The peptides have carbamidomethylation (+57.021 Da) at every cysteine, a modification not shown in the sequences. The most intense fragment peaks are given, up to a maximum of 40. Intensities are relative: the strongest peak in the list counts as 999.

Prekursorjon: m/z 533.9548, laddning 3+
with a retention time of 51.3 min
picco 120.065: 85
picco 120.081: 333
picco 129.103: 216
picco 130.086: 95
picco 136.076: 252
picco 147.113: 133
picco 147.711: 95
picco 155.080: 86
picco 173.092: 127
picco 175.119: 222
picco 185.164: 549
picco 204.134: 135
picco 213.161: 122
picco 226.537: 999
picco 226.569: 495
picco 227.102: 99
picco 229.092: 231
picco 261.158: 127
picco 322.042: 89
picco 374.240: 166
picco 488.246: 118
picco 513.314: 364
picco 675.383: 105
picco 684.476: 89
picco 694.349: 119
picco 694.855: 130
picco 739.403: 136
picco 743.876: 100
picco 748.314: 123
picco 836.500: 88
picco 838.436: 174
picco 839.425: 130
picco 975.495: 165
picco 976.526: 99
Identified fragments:
y1-H2O 129.103
y1-NH3 130.086
immonium Y 136.076
y1 147.113
a2 185.164
y2 204.134
b2 213.161
GGN internal 229.092
y3 261.158
y4 374.240
y9²⁺ 488.246
y14²⁺ 694.349
y14²⁺ isotope 694.855
y15²⁺ 743.876
y8 838.436
y9 975.495
Putative peptide: LVGGNLAHYTAELGGK, very strong, 99%
Chemical formula: C71H114N20O22; Calculated mass: 1598.8417 Da; Cleavages seen: 8 of 15; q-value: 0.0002; Source protein: Aldehyde dehydrogenase domain-containing protein (FOMPIDRAFT_127176, S8EEX1); Order not fixed by the main ion series: G3-A7, Y9-E12

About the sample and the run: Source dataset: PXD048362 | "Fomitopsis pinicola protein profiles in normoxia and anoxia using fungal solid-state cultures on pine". Species: Fomitopsis pinicola. Protease: trypsin. Spectra from Orbitrap Exploris 480.